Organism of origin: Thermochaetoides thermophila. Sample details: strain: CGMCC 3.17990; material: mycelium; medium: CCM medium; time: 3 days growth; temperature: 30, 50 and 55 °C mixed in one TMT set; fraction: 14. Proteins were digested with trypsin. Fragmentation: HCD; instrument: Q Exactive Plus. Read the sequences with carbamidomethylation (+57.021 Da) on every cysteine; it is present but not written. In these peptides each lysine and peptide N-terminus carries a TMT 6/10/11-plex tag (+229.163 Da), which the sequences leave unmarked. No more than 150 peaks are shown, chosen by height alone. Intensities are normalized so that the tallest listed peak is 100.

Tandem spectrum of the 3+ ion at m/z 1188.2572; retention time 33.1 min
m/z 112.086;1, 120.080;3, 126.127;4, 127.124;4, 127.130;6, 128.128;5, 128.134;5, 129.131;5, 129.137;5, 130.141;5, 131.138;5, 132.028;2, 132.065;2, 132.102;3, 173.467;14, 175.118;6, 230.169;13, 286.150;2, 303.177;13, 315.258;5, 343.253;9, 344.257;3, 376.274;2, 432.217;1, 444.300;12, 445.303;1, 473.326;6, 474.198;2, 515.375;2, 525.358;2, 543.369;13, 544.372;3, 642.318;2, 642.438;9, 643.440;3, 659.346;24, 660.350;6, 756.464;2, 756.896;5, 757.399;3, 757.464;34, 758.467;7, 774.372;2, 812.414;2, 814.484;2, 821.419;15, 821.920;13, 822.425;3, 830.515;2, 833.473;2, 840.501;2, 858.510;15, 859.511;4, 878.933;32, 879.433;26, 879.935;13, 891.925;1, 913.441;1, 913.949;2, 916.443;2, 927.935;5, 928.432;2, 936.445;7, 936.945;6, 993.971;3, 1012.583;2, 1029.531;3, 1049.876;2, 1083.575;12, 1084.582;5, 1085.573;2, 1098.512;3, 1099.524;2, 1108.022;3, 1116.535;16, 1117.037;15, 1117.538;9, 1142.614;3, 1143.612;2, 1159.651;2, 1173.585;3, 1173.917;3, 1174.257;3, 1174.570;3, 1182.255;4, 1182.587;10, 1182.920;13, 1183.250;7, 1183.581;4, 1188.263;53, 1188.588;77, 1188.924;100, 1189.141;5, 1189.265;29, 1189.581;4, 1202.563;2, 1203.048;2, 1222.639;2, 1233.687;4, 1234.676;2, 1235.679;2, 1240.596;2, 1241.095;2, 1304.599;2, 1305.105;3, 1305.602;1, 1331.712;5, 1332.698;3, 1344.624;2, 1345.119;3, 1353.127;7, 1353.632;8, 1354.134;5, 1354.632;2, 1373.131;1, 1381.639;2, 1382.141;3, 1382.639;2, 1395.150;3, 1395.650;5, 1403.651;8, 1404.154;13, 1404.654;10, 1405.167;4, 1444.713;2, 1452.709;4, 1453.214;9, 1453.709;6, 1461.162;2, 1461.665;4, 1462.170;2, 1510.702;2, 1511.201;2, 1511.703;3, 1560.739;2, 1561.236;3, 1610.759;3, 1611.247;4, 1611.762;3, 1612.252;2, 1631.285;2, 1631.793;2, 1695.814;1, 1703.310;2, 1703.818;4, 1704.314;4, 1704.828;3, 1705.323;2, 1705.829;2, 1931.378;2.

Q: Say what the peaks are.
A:
- 175.118: y1 +R
- 303.177: y2 +Q
- 432.217: y3 +E
- 659.346: y5 +NI
- 774.372: y6 +D
- 1083.575: y9 +PIV
- 756.896: y12²⁺ +SWR
- 821.419: y13²⁺ +E
- 878.933: y14²⁺ +D
- 936.445: y15²⁺ +N[Deamidated]
- 1116.535: y18²⁺ +FVN
- 1202.563: y20²⁺ +GD
- 1304.599: y22²⁺ +GF
- 1353.127: y23²⁺ +P
- 1403.651: y24²⁺ +T
- 1461.162: y25²⁺ +D
- 1510.702: y26²⁺ +V
- 1610.759: y28²⁺ +TV
- 343.253: b1 +L
- 444.300: b2 +T
- 543.369: b3 +V
- 642.438: b4 +V
- 757.464: b5 +D
- 858.510: b6 +T
- 1012.583: b8 +PG
- 1159.651: b9 +F
- 1331.712: b11 +GD
- 1240.596: b20²⁺
- 1452.709: b24²⁺
- 286.150: y2-NH3
- 642.318: y5-NH3
- 1222.639: y10-NH3
- 812.414: y13-H2O²⁺
- 927.935: y15-NH3²⁺
- 1108.022: y18-NH3²⁺
- 1344.624: y23-NH3²⁺
- 1395.150: y24-NH3²⁺
- 525.358: b3-H2O
- 840.501: b6-H2O
- 315.258: a1
- 515.375: a3
- 830.515: a6
- 1182.255: precursor-H2O³⁺
- 1182.587: precursor-NH3³⁺
- 1188.263: precursor³⁺
- 474.198: internal PGFGD
- 112.086: immonium R-NH3
- 120.080: immonium F
- 230.169: tag ion
- 126.127: reporter
- 127.124: reporter
- 127.130: reporter
- 128.128: reporter
- 128.134: reporter
- 129.131: reporter
- 129.137: reporter
- 130.141: reporter
- 131.138: reporter
- 344.257: b1 M+1
- 445.303: b2 M+1
- 544.372: b3 M+1
- 643.440: b4 M+1
- 660.350: y5 M+1
- 757.399: y12²⁺ M+1
- 758.467: b5 M+1
- 821.920: y13²⁺ M+1
- 822.425: y13²⁺ M+2
- 859.511: b6 M+1
- 879.433: y14²⁺ M+1
- 879.935: y14²⁺ M+2
- 928.432: y15-NH3²⁺ M+1
- 936.945: y15²⁺ M+1
- 1084.582: y9 M+1
- 1117.037: y18²⁺ M+1
- 1117.538: y18²⁺ M+2
- 1182.920: precursor-NH3³⁺ M+1
- 1183.250: precursor-NH3³⁺ M+2
- 1183.581: precursor-NH3³⁺ M+3
- 1188.588: precursor³⁺ M+1
- 1188.924: precursor³⁺ M+2
- 1189.265: precursor³⁺ M+3
- 1241.095: b20²⁺ M+1
- 1305.105: y22²⁺ M+1
- 1305.602: y22²⁺ M+2
- 1345.119: y23-NH3²⁺ M+1
- 1353.632: y23²⁺ M+1
- 1354.134: y23²⁺ M+2
- 1354.632: y23²⁺ M+3
- 1395.650: y24-NH3²⁺ M+1
- 1404.154: y24²⁺ M+1
- 1404.654: y24²⁺ M+2
- 1405.167: y24²⁺ M+3
- 1453.214: b24²⁺ M+1
- 1453.709: b24²⁺ M+2
- 1461.665: y25²⁺ M+1
- 1462.170: y25²⁺ M+2
- 1511.201: y26²⁺ M+1
- 1511.703: y26²⁺ M+2
- 1611.247: y28²⁺ M+1
- 1611.762: y28²⁺ M+2
- 1612.252: y28²⁺ M+3

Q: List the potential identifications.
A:
1) LTVVDTPGFGDFVNN[Deamidated]DESWRPIVDNIEQR (confidence 99%)

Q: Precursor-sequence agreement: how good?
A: m/z calculated: 1188.2599. Resulting error: -2.3 ppm.

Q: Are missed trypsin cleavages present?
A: Missed sites: 0.

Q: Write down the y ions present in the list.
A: y1, y2, y3, y5, y6, y9, y12, y13, y14, y15, y18, y20, y22, y23, y24, y25, y26 and y28.